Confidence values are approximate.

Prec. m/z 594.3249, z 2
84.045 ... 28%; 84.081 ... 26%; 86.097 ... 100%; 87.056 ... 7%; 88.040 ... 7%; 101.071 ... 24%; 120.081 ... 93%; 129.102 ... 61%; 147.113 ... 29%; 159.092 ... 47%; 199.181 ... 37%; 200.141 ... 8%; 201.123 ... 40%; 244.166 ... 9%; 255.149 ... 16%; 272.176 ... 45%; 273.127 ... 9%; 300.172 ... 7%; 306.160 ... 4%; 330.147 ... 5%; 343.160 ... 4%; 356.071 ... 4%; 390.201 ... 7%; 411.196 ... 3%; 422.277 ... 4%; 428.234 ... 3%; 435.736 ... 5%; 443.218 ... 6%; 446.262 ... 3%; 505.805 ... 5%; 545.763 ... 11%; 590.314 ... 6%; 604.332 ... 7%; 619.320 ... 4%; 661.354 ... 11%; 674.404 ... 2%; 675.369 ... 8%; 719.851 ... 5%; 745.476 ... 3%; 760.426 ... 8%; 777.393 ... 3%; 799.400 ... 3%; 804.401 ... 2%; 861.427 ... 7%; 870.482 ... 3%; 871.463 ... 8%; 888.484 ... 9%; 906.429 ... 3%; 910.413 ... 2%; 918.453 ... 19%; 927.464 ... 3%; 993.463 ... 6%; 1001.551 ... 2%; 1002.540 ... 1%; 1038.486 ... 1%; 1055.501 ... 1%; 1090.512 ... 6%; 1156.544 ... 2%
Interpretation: WIQVASLNEK
Conf.: very strong
Calculated mass: 1186.6346 Da
Bond coverage: 7 of 9
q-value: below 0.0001
Taxon: Mus musculus
Precursor neutral mass: 1186.635 Da
Order not fixed by the main ion series: S6-L7, N8-E9
Fragment assignments: Imm-L/I 86.10, y1-H2O 129.10, Imm-W 159.09, a2 272.18, y1 147.11, Imm-E-H2O 84.05, Imm-K-NH3 84.08, Imm-Q 101.07, y6 661.35, y8 888.48, y8-NH3 871.46, y7 760.43, b2 300.17, y3 390.20, Imm-N 87.06, y5 590.31, y8-H2O 2+ 435.74, b3 428.23, b3-NH3 411.20, y8-H2O 870.48, y9 1001.55

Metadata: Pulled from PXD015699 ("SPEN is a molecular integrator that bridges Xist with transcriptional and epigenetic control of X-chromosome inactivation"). The sample was obtained from Mus musculus. Sample details: material: nuclear extract; extract: GFP-trap immunoprecipitate. The enzyme used for digestion was trypsin. Instrument: Q Exactive HF-X (fragmentation by HCD).